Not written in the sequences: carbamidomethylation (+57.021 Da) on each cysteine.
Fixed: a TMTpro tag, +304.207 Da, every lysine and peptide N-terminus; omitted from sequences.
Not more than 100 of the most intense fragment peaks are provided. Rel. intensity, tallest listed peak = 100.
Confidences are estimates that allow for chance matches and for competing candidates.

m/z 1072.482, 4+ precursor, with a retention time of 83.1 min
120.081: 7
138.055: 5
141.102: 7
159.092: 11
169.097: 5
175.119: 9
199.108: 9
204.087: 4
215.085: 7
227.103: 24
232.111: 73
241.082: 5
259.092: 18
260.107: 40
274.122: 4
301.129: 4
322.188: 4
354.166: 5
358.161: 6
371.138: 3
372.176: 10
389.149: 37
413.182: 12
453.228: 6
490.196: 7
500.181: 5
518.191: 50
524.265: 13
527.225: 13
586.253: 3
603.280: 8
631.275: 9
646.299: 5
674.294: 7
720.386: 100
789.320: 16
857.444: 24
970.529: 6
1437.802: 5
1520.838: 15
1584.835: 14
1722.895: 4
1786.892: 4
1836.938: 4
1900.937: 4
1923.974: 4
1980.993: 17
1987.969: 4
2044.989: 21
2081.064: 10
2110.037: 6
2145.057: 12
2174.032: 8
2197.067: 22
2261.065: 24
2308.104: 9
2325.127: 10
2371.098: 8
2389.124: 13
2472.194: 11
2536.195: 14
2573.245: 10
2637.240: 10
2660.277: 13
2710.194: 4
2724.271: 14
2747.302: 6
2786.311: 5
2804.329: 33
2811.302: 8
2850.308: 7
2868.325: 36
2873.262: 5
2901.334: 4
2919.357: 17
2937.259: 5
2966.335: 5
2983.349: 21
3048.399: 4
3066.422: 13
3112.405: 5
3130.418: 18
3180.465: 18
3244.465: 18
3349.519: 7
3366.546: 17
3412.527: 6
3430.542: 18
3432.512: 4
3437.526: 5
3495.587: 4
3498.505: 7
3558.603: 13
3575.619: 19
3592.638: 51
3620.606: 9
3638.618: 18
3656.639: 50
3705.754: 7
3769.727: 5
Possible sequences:
1) CVEELPEWNFDGSSTFQSEGSNSDM(+15.99)YLHPVAMFR [tentative, 60%]
2) something unlisted [tentative, 40%]
Observed mass: 4285.899 Da
Peak assignments: 120.08 imm(F), 159.09 imm(W), 175.12 y1, 322.19 y2, 453.23 y3, 524.27 y4, 720.39 y6, 857.44 y7, 970.53 y8

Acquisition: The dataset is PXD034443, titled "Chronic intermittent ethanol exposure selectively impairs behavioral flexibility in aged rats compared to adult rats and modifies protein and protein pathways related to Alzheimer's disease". Species sampled: Rattus norvegicus. Digestion was done with trypsin. These spectra were measured on Q Exactive HF.